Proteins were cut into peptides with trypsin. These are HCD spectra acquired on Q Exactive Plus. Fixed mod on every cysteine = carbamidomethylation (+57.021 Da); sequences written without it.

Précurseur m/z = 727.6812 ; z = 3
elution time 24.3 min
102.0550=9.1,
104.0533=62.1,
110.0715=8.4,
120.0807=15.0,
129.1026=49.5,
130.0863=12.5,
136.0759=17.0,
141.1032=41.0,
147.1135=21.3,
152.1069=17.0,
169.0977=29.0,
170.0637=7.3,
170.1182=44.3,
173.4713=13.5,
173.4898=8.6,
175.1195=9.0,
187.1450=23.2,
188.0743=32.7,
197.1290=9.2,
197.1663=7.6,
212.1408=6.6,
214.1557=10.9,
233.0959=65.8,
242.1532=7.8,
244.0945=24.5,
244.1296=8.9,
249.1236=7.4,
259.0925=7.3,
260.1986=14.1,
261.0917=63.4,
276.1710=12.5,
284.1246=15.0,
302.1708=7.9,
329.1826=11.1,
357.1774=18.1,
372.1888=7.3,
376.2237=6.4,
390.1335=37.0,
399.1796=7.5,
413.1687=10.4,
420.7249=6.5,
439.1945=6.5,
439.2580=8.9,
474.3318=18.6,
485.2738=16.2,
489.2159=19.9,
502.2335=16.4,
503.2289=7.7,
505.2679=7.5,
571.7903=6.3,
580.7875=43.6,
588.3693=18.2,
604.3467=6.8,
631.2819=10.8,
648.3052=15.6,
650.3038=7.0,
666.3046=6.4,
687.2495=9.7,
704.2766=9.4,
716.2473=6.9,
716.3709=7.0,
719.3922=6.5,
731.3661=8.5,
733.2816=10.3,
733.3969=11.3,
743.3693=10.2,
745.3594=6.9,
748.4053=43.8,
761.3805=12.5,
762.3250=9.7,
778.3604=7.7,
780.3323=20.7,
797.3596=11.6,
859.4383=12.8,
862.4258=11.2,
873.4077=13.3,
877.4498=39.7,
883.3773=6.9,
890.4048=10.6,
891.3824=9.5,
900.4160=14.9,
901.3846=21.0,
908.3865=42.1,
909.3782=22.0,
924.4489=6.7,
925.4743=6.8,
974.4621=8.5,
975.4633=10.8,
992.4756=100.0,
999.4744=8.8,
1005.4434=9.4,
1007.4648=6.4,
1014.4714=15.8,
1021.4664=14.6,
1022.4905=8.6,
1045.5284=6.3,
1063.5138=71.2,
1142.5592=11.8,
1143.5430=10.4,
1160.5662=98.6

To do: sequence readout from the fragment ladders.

The precursor has m/z 727.6812 and charge 3+, which gives a neutral mass of 2180.022 Da.

y ions read from the C-terminal end; the starting point is water plus a proton (19.018):
y1 147.1135: +128.0957 = K
y2 260.1986: +113.0851 = L/I
y(n) 474.3318: +214.1332 = a gap that fits L/I + T (order open)
y(n) 588.3693: +114.0375 = N
y(n) 748.4053: +160.0360 = C(+57.02)
y(n) 877.4498: +129.0445 = E
y(n) 992.4756: +115.0258 = D
y(n) 1063.5138: +71.0382 = A
y(n) 1160.5662: +97.0524 = P
Last y -> MH+ (whole peptide): 1020.46 = an unread stretch

b fragments, read from the N-terminus, starting with one proton (1.007):
b2 261.0917: +260.0844 = a gap that fits E + M (order open)
b3 390.1335: +129.0418 = E
b(n) 780.3323: +390.1988 = an unread stretch
b(n) 908.3865: +128.0542 = Q
b(n) 1021.4664: +113.0799 = L/I

From these steps alone: [260.0844 Da]E[390.1988 Da]QLPADECN[214.1332 Da]LK. Each L may be isoleucine.

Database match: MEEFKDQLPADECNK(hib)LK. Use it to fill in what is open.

- ME: calculated 260.083, observed 260.0844
- FKD: calculated 390.190, observed 390.1988
- K(hib): calculated 214.132, observed 214.1332
The peptide's calculated mass is 2180.013 Da.

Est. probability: 0.90
Fragment assignments: 102.06 (immonium E) | 104.05 (immonium M) | 120.08 (immonium F) | 129.10 (y1-H2O) | 130.09 (y1-NH3) | 141.10 (internal PA-CO) | 147.11 (y1) | 169.10 (internal PA) | 214.16 (internal QL-CO) | 233.10 (a2) | 242.15 (internal QL) | 244.09 (internal DQ) | 244.13 (internal KD) | 259.09 (internal EE) | 260.20 (y2) | 261.09 (b2) | 276.17 (internal FK) | 284.12 (internal PAD) | 329.18 (internal NK(hib)) | 357.18 (internal DQL) | 372.19 (internal KDQ) | 390.13 (b3) | 413.17 (internal PADE) | 474.33 (y3) | 485.27 (internal KDQL) | 489.22 (internal CNK(hib)) | 502.23 (b8-H2O^2+) | 580.79 (y9^2+) | 588.37 (y4) | 748.41 (y5) | 780.33 (b6) | 859.44 (y6-H2O) | 877.45 (y6) | 908.39 (b7) | 974.46 (y7-H2O) | 992.48 (y7) | 1021.47 (b8) | 1063.51 (y8) | 1142.56 (y9-H2O) | 1143.54 (y9-NH3) | 1160.57 (y9)